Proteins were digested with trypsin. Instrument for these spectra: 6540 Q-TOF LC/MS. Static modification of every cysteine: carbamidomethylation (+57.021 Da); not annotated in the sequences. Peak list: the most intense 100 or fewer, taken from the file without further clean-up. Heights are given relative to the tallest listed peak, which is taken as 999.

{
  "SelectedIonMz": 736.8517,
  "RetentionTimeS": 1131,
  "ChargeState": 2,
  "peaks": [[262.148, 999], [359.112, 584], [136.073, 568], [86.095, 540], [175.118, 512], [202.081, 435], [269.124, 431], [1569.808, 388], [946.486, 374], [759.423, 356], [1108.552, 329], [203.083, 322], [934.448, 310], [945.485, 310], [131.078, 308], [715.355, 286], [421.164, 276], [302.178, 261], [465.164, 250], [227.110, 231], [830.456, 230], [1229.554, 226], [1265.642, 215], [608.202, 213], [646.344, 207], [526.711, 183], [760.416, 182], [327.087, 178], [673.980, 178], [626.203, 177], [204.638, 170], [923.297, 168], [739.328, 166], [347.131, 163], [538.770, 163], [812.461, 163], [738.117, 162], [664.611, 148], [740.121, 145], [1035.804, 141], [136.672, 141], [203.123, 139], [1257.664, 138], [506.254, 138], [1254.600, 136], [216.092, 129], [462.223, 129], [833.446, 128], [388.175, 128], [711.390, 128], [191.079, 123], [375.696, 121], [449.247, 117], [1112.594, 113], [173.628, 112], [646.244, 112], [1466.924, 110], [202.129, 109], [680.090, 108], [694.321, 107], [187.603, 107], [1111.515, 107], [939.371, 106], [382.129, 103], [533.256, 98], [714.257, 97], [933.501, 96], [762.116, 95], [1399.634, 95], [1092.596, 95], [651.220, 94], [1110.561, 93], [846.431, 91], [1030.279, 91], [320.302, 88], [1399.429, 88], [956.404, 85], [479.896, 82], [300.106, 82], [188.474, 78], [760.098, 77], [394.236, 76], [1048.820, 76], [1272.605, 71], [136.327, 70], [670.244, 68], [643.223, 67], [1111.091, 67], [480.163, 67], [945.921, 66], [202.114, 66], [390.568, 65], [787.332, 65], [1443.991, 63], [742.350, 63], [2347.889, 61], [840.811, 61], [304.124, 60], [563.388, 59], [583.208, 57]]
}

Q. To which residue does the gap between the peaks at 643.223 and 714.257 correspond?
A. Gap 71.034: alanine (A), residue mass 71.037.

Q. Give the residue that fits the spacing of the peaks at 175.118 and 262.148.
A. Measured gap 87.030 versus residue mass 87.032: a match to serine (S).

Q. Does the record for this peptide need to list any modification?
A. Modifications to report: none.

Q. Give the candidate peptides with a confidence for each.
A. SNYYDALLAAESR (0.99)

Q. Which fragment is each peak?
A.
- 86.095: immonium L/I
- 136.073: immonium Y
- 175.118: y1
- 202.081: b2
- 262.148: y2
- 347.131: b3-H2O
- 462.223: y4
- 533.256: y5
- 626.203: b5-NH3
- 643.223: b5
- 646.344: y6
- 714.257: b6
- 759.423: y7
- 760.416: y7 isotope
- 812.461: y8-H2O
- 830.456: y8
- 945.485: y9
- 1108.552: y10
- 1254.600: y11-NH3

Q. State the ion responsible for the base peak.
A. m/z 262.148 represents y2, namely the last 2 residues (SR), charge 1+.